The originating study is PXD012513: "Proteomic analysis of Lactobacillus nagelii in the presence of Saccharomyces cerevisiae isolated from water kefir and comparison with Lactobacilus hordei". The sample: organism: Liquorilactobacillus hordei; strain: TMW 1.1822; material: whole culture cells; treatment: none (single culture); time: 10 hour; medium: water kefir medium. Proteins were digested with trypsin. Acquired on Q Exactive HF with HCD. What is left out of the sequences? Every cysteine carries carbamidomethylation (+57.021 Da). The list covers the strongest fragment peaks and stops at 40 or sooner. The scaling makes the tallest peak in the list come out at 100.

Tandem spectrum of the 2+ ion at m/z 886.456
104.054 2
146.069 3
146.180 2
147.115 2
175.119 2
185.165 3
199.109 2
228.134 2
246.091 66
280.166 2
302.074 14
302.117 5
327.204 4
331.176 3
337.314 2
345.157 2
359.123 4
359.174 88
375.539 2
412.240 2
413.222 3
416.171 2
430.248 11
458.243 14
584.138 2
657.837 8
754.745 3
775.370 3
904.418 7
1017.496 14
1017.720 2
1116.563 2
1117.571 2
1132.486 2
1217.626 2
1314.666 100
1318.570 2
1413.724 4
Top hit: MNLVPTVIEQSAQGER, secure, 99%
Modified residues: none | Molecular formula: C74H126N22O26S | Calculated monoisotopic mass: 1770.8934 Da | Explained intensity: 85% | Bond coverage: 8 of 15 | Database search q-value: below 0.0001 | From protein: ATP-dependent Clp protease proteolytic subunit (clpP, A0A3S6QMX2) | Location: 1-16 | Taxon: Liquorilactobacillus hordei | Precursor neutral mass: 1770.897 Da | Order taken from the database: M1-N2, P5-T6, Q10-E15
Peak annotations:
ion	m/z
immonium M	104.054
y1	175.119
int PT	199.109
int NL	228.134
b2	246.091
int NLV	327.204
a3	331.176
b3	359.174
a4	430.248
b4	458.243
y12(2+)	657.837
y7	775.370
y8	904.418
y9	1017.496
y10	1116.563
y10 13C	1117.571
y12	1314.666
y13	1413.724